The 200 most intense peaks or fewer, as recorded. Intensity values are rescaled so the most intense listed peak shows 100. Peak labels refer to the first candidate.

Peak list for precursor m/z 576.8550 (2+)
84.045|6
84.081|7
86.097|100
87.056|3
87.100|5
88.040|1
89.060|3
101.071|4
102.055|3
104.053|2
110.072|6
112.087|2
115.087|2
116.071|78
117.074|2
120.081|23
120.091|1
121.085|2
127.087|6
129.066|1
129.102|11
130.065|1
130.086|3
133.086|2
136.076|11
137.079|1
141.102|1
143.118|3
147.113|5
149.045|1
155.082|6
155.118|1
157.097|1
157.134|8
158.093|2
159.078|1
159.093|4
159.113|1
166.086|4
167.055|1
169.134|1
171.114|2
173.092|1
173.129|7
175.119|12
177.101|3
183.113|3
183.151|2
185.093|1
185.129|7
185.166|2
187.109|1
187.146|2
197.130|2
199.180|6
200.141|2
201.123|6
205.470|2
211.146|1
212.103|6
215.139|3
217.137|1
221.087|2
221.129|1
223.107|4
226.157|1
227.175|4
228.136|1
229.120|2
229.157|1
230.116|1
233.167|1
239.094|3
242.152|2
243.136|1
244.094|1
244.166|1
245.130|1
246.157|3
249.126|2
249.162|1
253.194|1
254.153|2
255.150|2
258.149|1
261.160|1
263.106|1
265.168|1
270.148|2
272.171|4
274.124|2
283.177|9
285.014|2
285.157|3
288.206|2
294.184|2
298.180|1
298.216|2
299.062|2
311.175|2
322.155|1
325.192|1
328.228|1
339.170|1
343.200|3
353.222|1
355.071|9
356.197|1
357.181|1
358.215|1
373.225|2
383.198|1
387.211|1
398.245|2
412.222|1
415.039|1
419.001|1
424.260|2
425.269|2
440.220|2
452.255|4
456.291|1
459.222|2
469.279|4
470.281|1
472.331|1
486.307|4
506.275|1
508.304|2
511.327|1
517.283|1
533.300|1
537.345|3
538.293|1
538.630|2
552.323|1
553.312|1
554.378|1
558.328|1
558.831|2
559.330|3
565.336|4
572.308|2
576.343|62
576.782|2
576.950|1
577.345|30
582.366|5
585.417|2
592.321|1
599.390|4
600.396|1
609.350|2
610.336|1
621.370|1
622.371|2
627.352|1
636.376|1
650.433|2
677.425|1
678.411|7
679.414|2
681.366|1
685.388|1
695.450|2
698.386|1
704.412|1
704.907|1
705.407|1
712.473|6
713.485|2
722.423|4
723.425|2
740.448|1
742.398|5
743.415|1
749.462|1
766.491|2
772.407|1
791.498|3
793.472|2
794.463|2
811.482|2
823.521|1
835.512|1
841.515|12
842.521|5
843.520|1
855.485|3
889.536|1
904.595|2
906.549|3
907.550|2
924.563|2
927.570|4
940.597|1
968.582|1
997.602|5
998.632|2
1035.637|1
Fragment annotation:
116.071  y1
229.157  y2
855.485  y9
968.582  y10
185.129  b2
298.216  b3
469.279  b5
582.366  b6
695.450  b7
766.491  b8
924.563  b10
211.146  y2-H2O
452.255  b5-NH3
565.336  b6-NH3
678.411  b7-NH3
749.462  b8-NH3
906.549  b10-H2O
157.134  a2
143.118  internal IG-CO
155.082  internal AT-H2O
159.078  internal TG
171.114  internal IG
173.092  internal AT
199.180  internal LI-CO
200.141  internal NI-CO
212.103  internal ATG-H2O
227.175  internal LI
228.136  internal NI
230.116  internal ATG
285.157  internal IGN
343.200  internal LATG
398.245  internal LIGN
86.097  immonium L/I
87.056  immonium N
87.100  immonium L/I 13C
117.074  y1 13C
470.281  b5 13C
679.414  b7-NH3 13C
907.550  b10-H2O 13C
Match: ALIGNILATGLP
ID confidence: near certain
Modified residues: none
Calculated mass: 1151.6914 Da
Cleavages seen: 8 of 11
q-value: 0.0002
From protein: Cell division control protein 6 homolog (CDC6, Q99741)
Residues: 549-560
Measured neutral mass: 1151.695 Da

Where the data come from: Organism of origin: Homo sapiens. The proteins underwent trypsin digestion. The instrument was Q Exactive HF, and the fragmentation method was HCD.